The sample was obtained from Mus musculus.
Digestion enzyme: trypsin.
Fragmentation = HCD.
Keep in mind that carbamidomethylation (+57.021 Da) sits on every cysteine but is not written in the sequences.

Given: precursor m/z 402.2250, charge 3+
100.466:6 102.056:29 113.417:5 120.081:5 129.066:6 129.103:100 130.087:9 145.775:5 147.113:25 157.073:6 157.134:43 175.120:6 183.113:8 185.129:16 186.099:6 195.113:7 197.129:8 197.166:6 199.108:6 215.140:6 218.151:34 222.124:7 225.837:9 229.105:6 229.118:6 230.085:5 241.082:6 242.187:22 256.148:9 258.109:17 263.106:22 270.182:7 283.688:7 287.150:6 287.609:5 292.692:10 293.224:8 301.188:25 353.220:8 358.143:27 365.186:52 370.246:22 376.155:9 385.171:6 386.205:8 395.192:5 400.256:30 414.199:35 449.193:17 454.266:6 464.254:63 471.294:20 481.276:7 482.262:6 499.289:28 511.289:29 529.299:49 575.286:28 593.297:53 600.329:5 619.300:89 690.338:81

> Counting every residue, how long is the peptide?
10 residues in total.

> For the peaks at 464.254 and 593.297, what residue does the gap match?
A residue mass of 129.043, that of glutamate (E), matches the observed gap of 129.043.

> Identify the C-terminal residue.
K (lysine).

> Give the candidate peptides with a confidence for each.
LKQEIEVM[+15.9949]AK
ID confidence: secure, 99%
Alternative assignments: none found

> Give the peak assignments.
147.113 [y(1)+], 218.151 [y(2)+], 365.186 [y(3)+], 464.254 [y(4)+], 593.297 [y(5)+], 242.187 [b(2)+], 370.246 [b(3)+], 499.289 [b(4)+], 129.103 [y(1)-H2O+], 130.087 [y(1)-NH3+], 301.188 [y(3)-CH4SO+], 400.256 [y(4)-CH4SO+], 529.299 [y(5)-CH4SO+], 575.286 [y(5)-H2O+], 353.220 [b(3)-NH3+], 481.276 [b(4)-H2O+], 482.262 [b(4)-NH3+], 471.294 [a(4)+], 358.143 [int(EVM[+15.9949]-H2O)], 376.155 [int(EVM[+15.9949])], 386.205 [int(KQE)], 102.056 [immonium E]